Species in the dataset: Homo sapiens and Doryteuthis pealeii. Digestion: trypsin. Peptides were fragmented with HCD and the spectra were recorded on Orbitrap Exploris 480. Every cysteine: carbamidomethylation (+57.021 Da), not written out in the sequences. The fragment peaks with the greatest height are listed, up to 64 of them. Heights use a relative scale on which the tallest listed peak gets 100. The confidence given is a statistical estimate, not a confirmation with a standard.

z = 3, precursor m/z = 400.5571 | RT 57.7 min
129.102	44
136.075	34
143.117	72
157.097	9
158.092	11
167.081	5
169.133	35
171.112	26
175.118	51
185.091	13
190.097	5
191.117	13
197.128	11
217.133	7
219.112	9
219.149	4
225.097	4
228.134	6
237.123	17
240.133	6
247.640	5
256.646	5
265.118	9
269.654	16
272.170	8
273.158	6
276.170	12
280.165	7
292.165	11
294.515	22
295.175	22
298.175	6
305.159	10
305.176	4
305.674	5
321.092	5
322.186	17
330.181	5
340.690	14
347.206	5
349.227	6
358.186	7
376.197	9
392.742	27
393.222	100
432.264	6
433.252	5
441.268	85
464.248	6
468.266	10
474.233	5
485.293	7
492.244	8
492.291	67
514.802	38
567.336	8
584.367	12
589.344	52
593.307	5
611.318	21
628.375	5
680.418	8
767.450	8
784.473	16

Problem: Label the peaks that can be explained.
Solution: 393.22 [y3], 492.29 [y4], 589.34 [y5], 175.12 [y1], 136.08 [immonium Y], 295.18 [y5++], 611.32 [b5], 322.19 [y2], 276.17 [b2], 158.09 [y1-NH3], 305.16 [y2-NH3], 376.20 [y3-NH3], 464.25 [int. KTYA], 593.31 [b5-H2O]

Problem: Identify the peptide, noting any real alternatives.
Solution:
- FKTYAPVAFR: 0.98

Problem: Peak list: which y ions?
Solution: y1, y2, y3, y4 and y5.

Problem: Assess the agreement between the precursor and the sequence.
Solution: Calculation gives m/z 400.5572, hence an error of -0.3 ppm.